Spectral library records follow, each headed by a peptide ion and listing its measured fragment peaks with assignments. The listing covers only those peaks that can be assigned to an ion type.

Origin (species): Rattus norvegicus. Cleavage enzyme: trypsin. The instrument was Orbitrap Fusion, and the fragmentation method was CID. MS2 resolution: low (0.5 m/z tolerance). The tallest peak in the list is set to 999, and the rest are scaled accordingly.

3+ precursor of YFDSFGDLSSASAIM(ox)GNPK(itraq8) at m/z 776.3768
{451.32, 98} "y(1)+"
{490.30, 78} "y(6)++"
{548.45, 999} "y(2)+"
{549.44, 175} "y(2)+ isotope"
{569.38, 81} "y(8)++"
{648.39, 130} "y(10)++"
{660.36, 103} "b(5)+"
{665.87, 82} "b(13)-H2O++"
{691.87, 168} "y(11)++"
{719.48, 278} "y(4)+"
{720.58, 82} "y(4)+ isotope"
{731.39, 112} "b(14)++"
{748.40, 174} "y(12)++"
{804.91, 74} "b(15)++"
{832.26, 113} "b(7)+"
{834.47, 136} "y(14)++"
{866.51, 172} "y(5)+"
{881.43, 84} "b(17)-H2O++"
{890.47, 162} "b(17)++"
{907.97, 65} "y(15)++"
{945.47, 197} "b(8)+"
{1032.54, 120} "b(9)+ or y(7)-H2O+"
{1190.49, 103} "b(11)+"
{1348.59, 103} "b(13)+"
{1461.65, 78} "b(14)+"
Match confidence: very strong